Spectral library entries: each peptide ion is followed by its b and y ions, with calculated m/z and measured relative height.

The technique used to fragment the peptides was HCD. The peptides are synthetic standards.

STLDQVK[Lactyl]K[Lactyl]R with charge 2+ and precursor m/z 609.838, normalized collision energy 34
175.119	25	y1
189.087	27	b2
302.171	2	b3
375.235	23	y2
401.743	2	y5²⁺
417.198	7	b4
459.256	2	y6²⁺
515.798	3	y7²⁺
545.257	2	b5
575.351	67	y3
644.325	1	b6
674.420	50	y4
802.478	51	y5
917.505	100	y6
1030.589	42	y7

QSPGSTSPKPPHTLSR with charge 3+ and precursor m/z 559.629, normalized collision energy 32
175.119	3	y1
216.098	3	b2
307.174	1	y5²⁺
355.701	1	y6²⁺
370.172	1	b4
375.235	1	y3
404.227	7	y7²⁺
468.275	1	y8²⁺
476.283	1	y4
484.246	1	b10²⁺
516.801	1	y9²⁺
560.317	100	y10²⁺
610.841	2	y11²⁺
613.342	1	y5
654.357	2	y12²⁺
682.868	3	y13²⁺
710.394	2	y6
731.394	13	y14²⁺
774.910	1	y15²⁺
807.447	7	y7
1032.595	1	y9

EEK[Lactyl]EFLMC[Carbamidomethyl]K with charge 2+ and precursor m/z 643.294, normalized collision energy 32
147.113	100	y1
259.092	14	b2
307.143	11	y2
459.209	43	b3
578.772	6	y8²⁺
735.320	13	b5
827.379	14	y6
848.404	1	b6

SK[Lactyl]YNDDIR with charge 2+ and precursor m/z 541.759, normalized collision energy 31
175.119	27	y1
283.134	1	b4²⁺
288.155	36	b2
288.203	56	y2
403.230	7	y3
451.219	4	b3
498.243	9	y7²⁺
518.257	5	y4
565.262	1	b4
632.300	28	y5
795.363	100	y6
995.479	1	y7

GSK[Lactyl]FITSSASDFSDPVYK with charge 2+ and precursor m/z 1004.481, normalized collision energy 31
145.061	1	b2
147.113	10	y1
310.176	27	y2
345.177	84	b3
409.245	2	y3
492.245	47	b4
506.297	100	y4
605.329	18	b5
608.280	1	y11²⁺
621.324	12	y5
694.322	2	b13²⁺
702.320	1	y13²⁺
706.377	8	b6
708.356	16	y6
793.409	4	b7
855.425	16	y7
880.441	6	b8
932.454	2	y16²⁺
951.478	5	b9
970.452	11	y8
1057.484	25	y9
1128.521	16	y10
1215.553	25	y11
1302.585	30	y12
1387.638	1	b13
1403.633	53	y13
1502.665	2	b14
1516.717	29	y14
1599.717	1	b15
1663.785	10	y15
1698.786	1	b16
1861.849	1	b17

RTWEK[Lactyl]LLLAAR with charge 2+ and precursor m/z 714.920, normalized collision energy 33
175.119	100	y1
246.156	8	y2
317.193	6	y3
387.201	10	b5²⁺
430.277	8	y4
443.743	8	b6²⁺
444.235	4	b3
500.285	4	b7²⁺
543.361	8	y5
573.278	20	b4
773.394	14	b5
856.561	26	y7
886.478	27	b6
985.604	10	y8
999.562	30	b7
1112.646	17	b8
1171.683	17	y9
1183.683	17	b9
1254.720	28	b10
1272.731	35	y10